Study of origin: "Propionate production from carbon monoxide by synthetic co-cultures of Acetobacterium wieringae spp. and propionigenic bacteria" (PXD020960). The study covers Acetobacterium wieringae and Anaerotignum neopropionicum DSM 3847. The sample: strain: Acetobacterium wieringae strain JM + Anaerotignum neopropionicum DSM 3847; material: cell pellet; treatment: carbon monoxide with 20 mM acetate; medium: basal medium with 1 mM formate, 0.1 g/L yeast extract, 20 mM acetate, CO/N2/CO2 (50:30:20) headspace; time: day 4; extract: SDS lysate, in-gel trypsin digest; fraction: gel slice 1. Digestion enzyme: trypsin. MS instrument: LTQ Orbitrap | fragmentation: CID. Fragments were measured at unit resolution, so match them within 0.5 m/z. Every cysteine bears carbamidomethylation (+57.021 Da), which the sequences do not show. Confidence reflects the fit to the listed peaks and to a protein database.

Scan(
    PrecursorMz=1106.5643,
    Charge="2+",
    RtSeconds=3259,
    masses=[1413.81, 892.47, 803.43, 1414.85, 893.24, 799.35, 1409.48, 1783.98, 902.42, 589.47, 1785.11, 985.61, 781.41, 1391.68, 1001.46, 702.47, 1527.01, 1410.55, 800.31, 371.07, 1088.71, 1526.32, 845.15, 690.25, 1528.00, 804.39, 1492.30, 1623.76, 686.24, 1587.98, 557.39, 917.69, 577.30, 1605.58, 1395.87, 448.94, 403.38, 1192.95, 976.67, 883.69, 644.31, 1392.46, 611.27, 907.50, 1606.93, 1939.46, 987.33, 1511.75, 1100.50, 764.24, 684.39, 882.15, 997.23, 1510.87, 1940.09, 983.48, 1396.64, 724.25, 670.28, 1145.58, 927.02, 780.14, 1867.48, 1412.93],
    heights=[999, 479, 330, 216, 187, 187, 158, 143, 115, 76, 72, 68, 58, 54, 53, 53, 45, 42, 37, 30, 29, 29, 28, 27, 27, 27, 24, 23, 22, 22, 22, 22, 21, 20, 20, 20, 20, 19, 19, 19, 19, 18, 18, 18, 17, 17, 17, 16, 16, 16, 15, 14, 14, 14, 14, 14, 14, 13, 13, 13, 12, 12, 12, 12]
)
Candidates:
* EIGEPCIPSEVVVTIEDAVR (near certain)
Modifications: only the fixed ones
Calculated mass: 2211.1093 Da
Mass error: +2.1 ppm
Bond coverage: 9 of 19
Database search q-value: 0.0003
Observed mass: 2211.114 Da
Explained peaks: 589.47 = y5; 686.24 = b6; 702.47 = y6; 781.41 = b7-H2O; 799.35 = b7; 800.31 = b7 iso1; 803.43 = y7; 804.39 = y7 iso1; 892.47 = y16 2+; 902.42 = y8; 985.61 = y18 2+; 1001.46 = y9; 1391.68 = b13-H2O; 1395.87 = y13-H2O; 1409.48 = b13; 1410.55 = b13 iso1; 1413.81 = y13; 1414.85 = y13 iso1; 1527.01 = y14; 1528.00 = y14 iso1; 1623.76 = b15; 1783.98 = y16; 1785.11 = y16 iso1